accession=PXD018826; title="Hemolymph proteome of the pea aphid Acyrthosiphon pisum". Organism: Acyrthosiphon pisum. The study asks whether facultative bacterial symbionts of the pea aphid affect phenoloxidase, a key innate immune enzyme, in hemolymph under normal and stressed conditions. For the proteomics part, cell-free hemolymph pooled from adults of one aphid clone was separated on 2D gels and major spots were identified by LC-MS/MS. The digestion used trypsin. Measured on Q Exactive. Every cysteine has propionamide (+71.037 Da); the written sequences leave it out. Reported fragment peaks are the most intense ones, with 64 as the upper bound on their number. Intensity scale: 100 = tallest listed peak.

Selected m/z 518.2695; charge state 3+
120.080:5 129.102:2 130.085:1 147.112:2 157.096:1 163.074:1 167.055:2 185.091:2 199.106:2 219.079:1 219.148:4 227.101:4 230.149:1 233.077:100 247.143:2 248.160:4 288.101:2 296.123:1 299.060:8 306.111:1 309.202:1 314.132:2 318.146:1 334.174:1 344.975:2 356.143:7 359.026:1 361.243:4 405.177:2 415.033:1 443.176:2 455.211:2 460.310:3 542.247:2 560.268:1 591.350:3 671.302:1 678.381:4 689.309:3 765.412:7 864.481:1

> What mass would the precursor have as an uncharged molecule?
1551.787 Da, calculated as (m/z − 1.00728) × 3.

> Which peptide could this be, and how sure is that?
VFSPEEVSSMVLTK
Reliability: almost certain, 99%

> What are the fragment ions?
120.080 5 imm(F)
129.102 2 y_1-18
130.085 1 y_1-17
147.112 2 y_1
157.096 1 unassigned
163.074 1 unassigned
167.055 2 unassigned
185.091 2 unassigned
199.106 2 unassigned
219.079 1 unassigned
219.148 4 a_2
227.101 4 unassigned
230.149 1 y_2-18
233.077 100 unassigned
247.143 2 b_2
248.160 4 y_2
288.101 2 int(SSM-18)
296.123 1 int(SPE-18)
299.060 8 unassigned
306.111 1 int(SSM)
309.202 1 unassigned
314.132 2 int(SPE)
318.146 1 int(SMV)
334.174 1 b_3
344.975 2 unassigned
356.143 7 int(PEE)
359.026 1 unassigned
361.243 4 y_3
405.177 2 int(VSSM)
415.033 1 unassigned
443.176 2 int(SPEE)
455.211 2 int(PEEV)
460.310 3 y_4
542.247 2 unassigned
560.268 1 b_5
591.350 3 y_5
671.302 1 b_6-18
678.381 4 y_6
689.309 3 b_6
765.412 7 y_7
864.481 1 y_8

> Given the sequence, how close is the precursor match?
We calculate m/z 518.2691, so the error is +0.8 ppm.

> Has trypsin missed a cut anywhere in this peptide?
None were missed.

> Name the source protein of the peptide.
Heat shock 70 kDa protein cognate 4 (A0A8R2A5A3), residues 114 to 127.